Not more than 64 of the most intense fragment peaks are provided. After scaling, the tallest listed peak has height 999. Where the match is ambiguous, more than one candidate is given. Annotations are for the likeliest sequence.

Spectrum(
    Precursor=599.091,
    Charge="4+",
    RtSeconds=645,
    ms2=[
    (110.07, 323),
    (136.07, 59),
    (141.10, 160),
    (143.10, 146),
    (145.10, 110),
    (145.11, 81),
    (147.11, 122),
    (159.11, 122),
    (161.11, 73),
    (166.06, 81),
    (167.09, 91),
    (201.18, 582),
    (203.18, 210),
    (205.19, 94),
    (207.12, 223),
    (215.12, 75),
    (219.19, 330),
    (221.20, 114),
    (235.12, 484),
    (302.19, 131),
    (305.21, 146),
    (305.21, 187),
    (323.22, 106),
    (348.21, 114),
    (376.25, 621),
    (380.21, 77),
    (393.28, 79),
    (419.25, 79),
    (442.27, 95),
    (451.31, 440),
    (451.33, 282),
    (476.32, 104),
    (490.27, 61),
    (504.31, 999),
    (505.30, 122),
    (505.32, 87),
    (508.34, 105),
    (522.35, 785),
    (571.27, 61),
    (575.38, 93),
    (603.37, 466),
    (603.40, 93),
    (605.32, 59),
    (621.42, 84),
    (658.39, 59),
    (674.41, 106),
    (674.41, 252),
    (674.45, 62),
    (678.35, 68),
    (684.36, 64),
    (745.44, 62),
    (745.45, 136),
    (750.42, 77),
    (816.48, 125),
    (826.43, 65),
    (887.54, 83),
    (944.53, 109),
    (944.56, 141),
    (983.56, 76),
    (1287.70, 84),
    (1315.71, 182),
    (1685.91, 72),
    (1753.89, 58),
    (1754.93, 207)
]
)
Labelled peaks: 451.31 y1; 522.35 y2; 621.42 y3; 376.25 b1; 504.31 b2; 603.37 b3; 674.41 b4; 745.45 b5; 816.48 b6; 887.54 b7; 944.56 b8; 1315.71 b11; 750.42 b13^2; 1685.91 b15; 505.32 y2-17; 1754.93 b16-18; 476.32 a2; 575.38 a3; 207.12 int HP-28; 235.12 int HP; 490.27 int PHIAA; 110.07 imm. H; 305.21 whole tag
Candidate sequences:
1. [+304.2054]-AQVAAAAGHPHIAADSVAK[+304.2054], probability 99%
Formula: C91[13C]14H173N31[15N]2O30
Calculated mass: 2392.3437 Da
Bond coverage: 14 of 18
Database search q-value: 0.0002
Stretches of unproven order: H9-H11, I12-A13, A14-D15

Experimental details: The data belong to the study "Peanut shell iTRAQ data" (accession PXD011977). Species sampled: Arachis hypogaea. Recorded for this sample: run type: fraction series; material: shell; extract: high-pH reversed-phase peptide fraction; itraq channels: mixed treatment conditions. The protease used was trypsin. Acquisition instrument: TripleTOF 5600.